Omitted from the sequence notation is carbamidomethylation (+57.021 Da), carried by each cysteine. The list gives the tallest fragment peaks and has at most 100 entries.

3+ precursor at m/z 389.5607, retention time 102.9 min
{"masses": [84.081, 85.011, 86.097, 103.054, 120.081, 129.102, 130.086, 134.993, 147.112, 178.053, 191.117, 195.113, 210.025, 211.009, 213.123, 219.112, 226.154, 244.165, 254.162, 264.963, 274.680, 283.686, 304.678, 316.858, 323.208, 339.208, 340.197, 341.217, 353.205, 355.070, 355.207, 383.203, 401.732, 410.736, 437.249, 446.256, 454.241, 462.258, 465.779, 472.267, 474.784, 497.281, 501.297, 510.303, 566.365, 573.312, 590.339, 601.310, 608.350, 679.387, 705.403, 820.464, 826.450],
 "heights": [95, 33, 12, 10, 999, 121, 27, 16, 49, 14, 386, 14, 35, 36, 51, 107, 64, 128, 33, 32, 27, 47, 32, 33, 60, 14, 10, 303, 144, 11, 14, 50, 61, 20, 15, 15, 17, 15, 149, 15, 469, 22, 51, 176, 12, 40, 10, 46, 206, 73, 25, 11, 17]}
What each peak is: 147.112 -> y1 +K; 244.165 -> y2 +P; 341.217 -> y3 +P; 566.365 -> y5 +PK; 283.686 -> y5^2+; 474.784 -> y8^2+ +PRE; 316.858 -> y8^3+; 510.303 -> y9^2+ +A; 219.112 -> b2 +FA; 472.267 -> b4 +PR; 601.310 -> b5 +E; 826.450 -> b7 +PK; 462.258 -> b8^2+ +P; 129.102 -> y1-H2O; 130.086 -> y1-NH3; 226.154 -> y2-H2O; 323.208 -> y3-H2O; 465.779 -> y8-H2O^2+; 501.297 -> y9-H2O^2+; 191.117 -> a2; 573.312 -> a5; 195.113 -> int. PP; 254.162 -> int. PR; 383.203 -> int. PRE; 454.241 -> int. APRE; 608.350 -> int. PREPK; 705.403 -> int. PREPKP; 84.081 -> immonium K-NH3; 120.081 -> immonium F
Sequence: FAPREPKPPK
Probability correct: 0.99
Could also be: none
PTMs: none; Formula: C55H87N15O13; Measured neutral mass: 1165.660 Da

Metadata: Digestion protease: trypsin. Source instrument: Q Exactive.